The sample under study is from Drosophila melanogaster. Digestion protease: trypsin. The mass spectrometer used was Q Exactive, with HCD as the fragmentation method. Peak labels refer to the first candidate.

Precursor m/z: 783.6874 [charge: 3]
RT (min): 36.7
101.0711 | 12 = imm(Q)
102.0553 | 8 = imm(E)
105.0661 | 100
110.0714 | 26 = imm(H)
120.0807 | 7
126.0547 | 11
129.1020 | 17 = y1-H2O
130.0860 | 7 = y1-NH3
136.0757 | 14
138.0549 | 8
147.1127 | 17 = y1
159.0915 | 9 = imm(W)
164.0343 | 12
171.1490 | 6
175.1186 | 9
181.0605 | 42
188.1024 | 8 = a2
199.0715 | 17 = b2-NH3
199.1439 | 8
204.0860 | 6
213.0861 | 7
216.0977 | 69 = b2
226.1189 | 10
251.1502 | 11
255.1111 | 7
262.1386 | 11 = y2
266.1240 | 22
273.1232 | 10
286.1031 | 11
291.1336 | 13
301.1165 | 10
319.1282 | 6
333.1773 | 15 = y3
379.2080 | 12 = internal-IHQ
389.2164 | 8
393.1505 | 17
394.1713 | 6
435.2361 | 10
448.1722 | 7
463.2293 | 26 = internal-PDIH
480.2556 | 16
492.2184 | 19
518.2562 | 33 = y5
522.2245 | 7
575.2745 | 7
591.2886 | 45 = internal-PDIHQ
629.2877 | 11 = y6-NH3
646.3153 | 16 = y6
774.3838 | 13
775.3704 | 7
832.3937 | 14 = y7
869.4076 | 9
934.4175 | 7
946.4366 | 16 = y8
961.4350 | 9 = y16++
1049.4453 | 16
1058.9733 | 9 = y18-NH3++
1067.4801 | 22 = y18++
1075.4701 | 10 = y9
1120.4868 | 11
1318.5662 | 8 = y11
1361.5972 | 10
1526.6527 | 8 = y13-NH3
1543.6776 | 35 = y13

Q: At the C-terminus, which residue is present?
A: K, that is, lysine.

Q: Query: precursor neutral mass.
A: With 1.00728 as the proton mass, (m/z − 1.00728) × 3 = 2348.040 Da.

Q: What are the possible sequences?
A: SQPDIHQPQNEENWQGQADK
Probability correct: 99%

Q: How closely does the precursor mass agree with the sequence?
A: Expected m/z 783.6879; deviation -0.6 ppm.

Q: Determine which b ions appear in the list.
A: b2.

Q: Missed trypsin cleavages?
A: No missed cleavages.

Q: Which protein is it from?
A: RE28271p (Dmel\CG5726, Q7JRH5), residues 717 to 736 (shared; other genes: 1).